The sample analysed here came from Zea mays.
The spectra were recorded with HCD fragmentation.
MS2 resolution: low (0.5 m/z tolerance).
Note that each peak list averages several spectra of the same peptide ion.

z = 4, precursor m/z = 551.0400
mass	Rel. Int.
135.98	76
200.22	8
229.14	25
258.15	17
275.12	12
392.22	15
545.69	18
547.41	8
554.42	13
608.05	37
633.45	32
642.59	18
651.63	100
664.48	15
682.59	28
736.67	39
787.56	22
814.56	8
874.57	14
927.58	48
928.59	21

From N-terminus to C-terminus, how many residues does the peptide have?
Peptide length = 19 residues.

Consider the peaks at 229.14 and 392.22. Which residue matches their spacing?
Difference 163.08, in line with tyrosine (Y) (residue mass 163.06).

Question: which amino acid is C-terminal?
It is lysine (K).

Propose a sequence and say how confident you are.
DIYQIPGISSTVNMEHIRK
Confidence: 99%

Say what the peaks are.
135.98 immonium Y, 229.14 b2, 392.22 b3, 608.05 y10++, 633.45 b5, 642.59 y11-H2O++, 651.63 y11++, 664.48 y5-H2O, 682.59 y5, 736.67 y13++, 787.56 b7, 927.58 y7, 928.59 y7 isotope

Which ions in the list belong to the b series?
b2, b3, b5 and b7.